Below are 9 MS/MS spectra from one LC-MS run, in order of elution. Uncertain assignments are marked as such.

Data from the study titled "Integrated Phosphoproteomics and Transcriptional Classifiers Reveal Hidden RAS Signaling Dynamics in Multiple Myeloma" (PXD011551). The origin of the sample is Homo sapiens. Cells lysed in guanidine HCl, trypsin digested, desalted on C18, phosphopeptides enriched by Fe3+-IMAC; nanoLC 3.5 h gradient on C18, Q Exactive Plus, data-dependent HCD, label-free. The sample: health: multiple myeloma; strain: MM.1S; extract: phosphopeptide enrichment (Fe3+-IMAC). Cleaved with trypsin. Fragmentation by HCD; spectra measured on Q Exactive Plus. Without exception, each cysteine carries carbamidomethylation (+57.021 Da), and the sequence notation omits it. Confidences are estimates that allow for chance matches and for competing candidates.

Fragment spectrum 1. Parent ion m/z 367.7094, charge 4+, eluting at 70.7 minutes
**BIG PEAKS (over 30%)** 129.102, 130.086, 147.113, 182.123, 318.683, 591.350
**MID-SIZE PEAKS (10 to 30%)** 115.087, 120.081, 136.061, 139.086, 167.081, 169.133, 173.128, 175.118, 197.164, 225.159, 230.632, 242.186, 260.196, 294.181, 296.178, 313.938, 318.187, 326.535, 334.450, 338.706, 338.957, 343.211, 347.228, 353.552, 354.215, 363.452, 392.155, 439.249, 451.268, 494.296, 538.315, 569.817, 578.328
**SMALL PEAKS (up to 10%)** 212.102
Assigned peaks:
y1 +K	147.113
y2 +L	260.196
y3 +S	347.228
y4 +F	494.296
y5 +P	591.350
y5(2+)	296.178
y9(3+)	353.552
b2 +KI	242.186
y1-H2O	129.102
y1-NH3	130.086
b2-NH3	225.159
b3-NH3	392.155
immonium F	120.081
Candidates, best first:
1) KIS[+79.9663]PNKKPFSLK at M+1 [0.98]
Molecular formula: C65H112N17O19P; Explained intensity: 48%; Organism: Homo sapiens

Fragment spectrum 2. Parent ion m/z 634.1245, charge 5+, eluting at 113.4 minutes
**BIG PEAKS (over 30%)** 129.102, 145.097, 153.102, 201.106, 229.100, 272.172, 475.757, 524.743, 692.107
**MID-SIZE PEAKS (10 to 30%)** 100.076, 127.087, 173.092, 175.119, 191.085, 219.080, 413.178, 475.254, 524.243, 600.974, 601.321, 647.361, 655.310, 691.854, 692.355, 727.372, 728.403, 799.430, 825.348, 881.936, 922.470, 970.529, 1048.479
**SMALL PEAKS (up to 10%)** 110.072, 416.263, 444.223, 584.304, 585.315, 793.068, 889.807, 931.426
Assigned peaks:
y1 +R	175.119
y2 +P	272.172
y7	825.348
y7(2+)	413.178
y12(2+)	655.310
b2 +AT	173.092
y7-H3PO4	727.372
y18-H3PO4(2+)	970.529
a2	145.097
Candidates, best first:
1) ATPMPSRPSTTPFIDKKPTSAKPSSTT[+79.9663]PR at M+2 [0.40]
2) ATPMPSRPSTTPFIDKKPTSAKPSS[+79.9663]TTPR at M+2 [0.10]
3) ATPMPSRPSTTPFIDKKPTSAKPSST[+79.9663]TPR at M+2 [0.05]
4) ATPMPSRPSTTPFIDKKPTSAKPS[+79.9663]STTPR at M+2 [0.05]
Localization is not certain.

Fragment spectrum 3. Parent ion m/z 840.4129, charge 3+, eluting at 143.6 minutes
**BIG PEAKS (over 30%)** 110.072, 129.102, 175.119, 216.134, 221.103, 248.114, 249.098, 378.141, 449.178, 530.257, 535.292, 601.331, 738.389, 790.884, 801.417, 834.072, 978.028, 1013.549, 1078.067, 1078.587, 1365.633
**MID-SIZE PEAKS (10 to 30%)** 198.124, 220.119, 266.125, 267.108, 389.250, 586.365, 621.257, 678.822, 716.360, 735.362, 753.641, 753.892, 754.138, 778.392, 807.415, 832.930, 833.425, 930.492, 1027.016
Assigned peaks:
y1 +R	175.119
y7	738.389
y18(2+)	1027.016
b2 +QH	266.125
y4-NH3(2+)	220.119
y14-H2O(2+)	790.884
y18-H3PO4(2+)	978.028
y19-H3PO4(2+)	1013.549
y20-H3PO4(2+)	1078.067
b2-H2O	248.114
b2-NH3	249.098
b3-NH3	378.141
b4-NH3	449.178
b12-NH3(2+)	678.822
b13-NH3(2+)	735.362
prec-H3PO4(3+)	807.415
prec-H2O(3+)	834.072
int(HE)	267.108
immonium H	110.072
Candidates, best first:
1) QHEAPSNRPLNELLT[+79.9663]PQGPSPR at M+1 [0.60]

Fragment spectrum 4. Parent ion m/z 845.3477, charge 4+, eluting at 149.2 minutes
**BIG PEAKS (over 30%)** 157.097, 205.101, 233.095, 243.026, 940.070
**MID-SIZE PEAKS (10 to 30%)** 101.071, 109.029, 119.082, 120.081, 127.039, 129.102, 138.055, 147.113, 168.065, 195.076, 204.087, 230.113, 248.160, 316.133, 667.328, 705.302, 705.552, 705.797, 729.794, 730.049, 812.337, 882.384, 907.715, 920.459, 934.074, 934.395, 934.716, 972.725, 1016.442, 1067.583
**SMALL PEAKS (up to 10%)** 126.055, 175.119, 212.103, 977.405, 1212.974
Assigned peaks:
y1 +K	147.113
y2 +T	248.160
y10(2+)	667.328
y23(3+)	972.725
b2 +TM	233.095
y1-H2O	129.102
y14-H3PO4(2+)	882.384
b3-H2O	316.133
a2	205.101
immonium Q	101.071
immonium F	120.081
Candidates, best first:
1) TMTQPPEGCRDQDMDS[+79.9663]DRAYQYQEFTK at M+1 [0.30]
2) TMT[+79.9663]QPPEGCRDQDMDSDRAYQYQEFTK at M+1 [0.15]
3) TMTQPPEGCRDQDMDSDRAY[+79.9663]QYQEFTK at M+1 [0.05]
4) TMTQPPEGCRDQDMDSDRAYQY[+79.9663]QEFTK at M+1 [0.05]
Localization is not certain.

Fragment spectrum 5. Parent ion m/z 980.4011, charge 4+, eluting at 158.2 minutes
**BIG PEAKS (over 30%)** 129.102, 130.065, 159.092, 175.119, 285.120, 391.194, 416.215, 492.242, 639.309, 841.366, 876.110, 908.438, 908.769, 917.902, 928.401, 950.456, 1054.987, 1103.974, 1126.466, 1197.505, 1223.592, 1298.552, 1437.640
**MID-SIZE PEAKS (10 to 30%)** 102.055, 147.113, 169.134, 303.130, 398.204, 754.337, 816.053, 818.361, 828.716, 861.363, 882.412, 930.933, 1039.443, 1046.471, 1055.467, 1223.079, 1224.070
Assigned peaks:
y1 +R	175.119
y3 +SE	391.194
y4 +T	492.242
y5 +F	639.309
y6 +D	754.337
y7 +S	841.366
y8 +S	928.401
b15(2+)	818.361
b17(2+) +QA	917.902
b19(2+) +NE	1039.443
b20(2+) +E	1103.974
y10-H3PO4	1126.466
y11-H3PO4	1197.505
y12-H3PO4	1298.552
b20-H3PO4(2+)	1054.987
immonium E	102.055
immonium W	159.092
Candidates, best first:
1) RAAAKS[+79.9663]PDLSNQNSDQANEEWETAS[+79.9663]ESSDFTSER at M+1 [0.50]
2) RAAAKSPDLS[+79.9663]NQNSDQANEEWETAS[+79.9663]ESSDFTSER at M+1 [0.25]
3) RAAAKSPDLSNQNS[+79.9663]DQANEEWETAS[+79.9663]ESSDFTSER at M+1 [0.10]
Localization is not certain.
Organism: Homo sapiens

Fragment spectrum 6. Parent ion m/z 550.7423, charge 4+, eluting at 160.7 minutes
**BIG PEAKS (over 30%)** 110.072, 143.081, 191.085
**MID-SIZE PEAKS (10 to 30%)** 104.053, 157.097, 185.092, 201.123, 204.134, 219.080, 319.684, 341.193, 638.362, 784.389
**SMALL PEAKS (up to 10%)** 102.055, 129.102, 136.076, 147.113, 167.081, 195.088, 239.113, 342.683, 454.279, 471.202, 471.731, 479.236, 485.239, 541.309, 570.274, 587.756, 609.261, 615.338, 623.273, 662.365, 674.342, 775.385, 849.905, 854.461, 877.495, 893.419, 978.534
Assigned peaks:
y1 +K	147.113
y2 +G	204.134
y3 +H	341.193
y4 +L	454.279
y5 +S	541.309
y6 +P	638.362
y6(2+)	319.684
b2 +SM	219.080
y1-H2O	129.102
y9-H3PO4	877.495
y9-H2O(2+)	479.236
y10-H3PO4	978.534
y13-H3PO4(2+)	674.342
y15-H3PO4(2+)	784.389
y16-H3PO4(2+)	849.905
y17-H3PO4(2+)	893.419
a2	191.085
int(PS-CO)	157.097
int(PS-H2O)	167.081
int(PS)	185.092
int(HG)	195.088
int(TV)	201.123
int(TH)	239.113
int(MTHT)	471.202
immonium M	104.053
immonium H	110.072
immonium Y	136.076
Candidates, best first:
1) SMPSMGYMTHTVS[+79.9663]APSLHGK at M+1 [0.90]
2) SMPSMGYMTHT[+79.9663]VSAPSLHGK at M+1 [0.05]
Localization is not certain.
Molecular formula: C90H144N25O31PS3; Explained intensity: 67%; Organism: Homo sapiens

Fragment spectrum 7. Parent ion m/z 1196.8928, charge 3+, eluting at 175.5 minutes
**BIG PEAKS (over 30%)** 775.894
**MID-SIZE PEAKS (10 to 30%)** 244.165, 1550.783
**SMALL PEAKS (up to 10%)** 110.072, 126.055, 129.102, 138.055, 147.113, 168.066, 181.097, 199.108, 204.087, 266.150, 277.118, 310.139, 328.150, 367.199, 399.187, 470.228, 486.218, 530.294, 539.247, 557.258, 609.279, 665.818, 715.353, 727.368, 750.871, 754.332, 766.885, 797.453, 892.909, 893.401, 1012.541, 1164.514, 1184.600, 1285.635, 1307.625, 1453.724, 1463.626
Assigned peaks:
y1 +K	147.113
y2 +P	244.165
y5 +GTQ	530.294
y8 +PGL	797.453
y10 +QS	1012.541
y12 +GD	1184.600
y13 +T	1285.635
y15 +PA	1453.724
y15(2+)	727.368
y16 +P	1550.783
y16(2+)	775.894
y1-H2O	129.102
y16-H2O(2+)	766.885
int(PT-H2O)	181.097
int(PT)	199.108
int(APP)	266.150
int(PTE-H2O)	310.139
int(PTE)	328.150
int(PPAT)	367.199
int(PTEA)	399.187
int(PTEAA)	470.228
int(PPATGD)	539.247
immonium H	110.072
Candidates, best first:
1) TSSVVEEHFQASVS[+79.9663]PTEAAPPATGDQSPGLGTQPK at M+1 [0.30]
2) TSS[+79.9663]VVEEHFQASVSPTEAAPPATGDQSPGLGTQPK at M+1 [0.20]
3) TS[+79.9663]SVVEEHFQASVSPTEAAPPATGDQSPGLGTQPK at M+1 [0.15]
4) TSSVVEEHFQAS[+79.9663]VSPTEAAPPATGDQSPGLGTQPK at M+1 [0.10]
Localization is not certain.

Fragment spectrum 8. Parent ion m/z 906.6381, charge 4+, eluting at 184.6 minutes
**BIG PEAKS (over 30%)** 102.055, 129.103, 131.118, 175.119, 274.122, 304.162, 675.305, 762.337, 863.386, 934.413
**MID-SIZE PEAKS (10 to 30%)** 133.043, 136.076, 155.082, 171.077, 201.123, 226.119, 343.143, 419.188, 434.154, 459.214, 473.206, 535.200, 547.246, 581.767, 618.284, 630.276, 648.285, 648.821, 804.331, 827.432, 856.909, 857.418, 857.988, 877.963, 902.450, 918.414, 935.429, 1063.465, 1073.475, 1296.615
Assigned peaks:
y1 +R	175.119
y2 +E	304.162
y3 +D	419.188
y4 +Q	547.246
y5 +A	618.284
y6 +G	675.305
y7 +S	762.337
y8 +T	863.386
y10 +EA	1063.465
b2 +LC	274.122
b3 +C	434.154
b4 +T	535.200
b5 +L	648.285
b8 +SSL	935.429
b5-H2O	630.276
b7-H2O	804.331
int(LS)	201.123
immonium E	102.055
immonium C(cam)	133.043
Candidates, best first:
1) LCCTLSSLSS[+79.9663]AAETGRDPLDSEEEATSGAQDER at M+1 [0.30]
2) LCCTLSSLSSAAETGRDPLDS[+79.9663]EEEATSGAQDER at M+1 [0.20]
3) LCCTLSSLS[+79.9663]SAAETGRDPLDSEEEATSGAQDER at M+1 [0.20]
4) LCCTLSSLSSAAET[+79.9663]GRDPLDSEEEATSGAQDER at M+1 [0.10]
Localization is not certain.

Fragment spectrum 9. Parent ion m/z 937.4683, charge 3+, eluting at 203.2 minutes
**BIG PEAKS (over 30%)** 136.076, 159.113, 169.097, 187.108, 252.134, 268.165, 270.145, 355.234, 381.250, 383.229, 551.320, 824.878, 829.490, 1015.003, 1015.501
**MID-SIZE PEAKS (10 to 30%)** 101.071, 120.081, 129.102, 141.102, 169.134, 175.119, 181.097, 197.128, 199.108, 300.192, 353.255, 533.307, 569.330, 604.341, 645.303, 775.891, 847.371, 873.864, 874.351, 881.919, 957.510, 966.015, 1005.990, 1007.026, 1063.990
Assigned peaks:
y1 +R	175.119
y6	604.341
y8 +PK	829.490
y16(2+)	873.864
y20(2+)	1063.990
b2 +SV	187.108
b3 +L	300.192
b6 +PTA	569.330
y16-H3PO4(2+)	824.878
y20-H3PO4(2+)	1015.003
b2-H2O	169.097
b6-H2O	551.320
a2	159.113
int(PTA-H2O)	252.134
int(PAV)	268.165
int(PTA)	270.145
int(IPAV)	381.250
int(LPTA)	383.229
y20-H3PO4(2+) iso1	1015.501
Candidates, best first:
1) SVLPTAIPAVLPAAS[+79.9663]PCSS[+79.9663]PKTGLSAR at M+2 [0.60]
2) SVLPTAIPAVLPAASPCS[+79.9663]S[+79.9663]PKTGLSAR at M+2 [0.15]
3) SVLPTAIPAVLPAAS[+79.9663]PCS[+79.9663]SPKTGLSAR at M+2 [0.15]
Localization is not certain.
Organism: Homo sapiens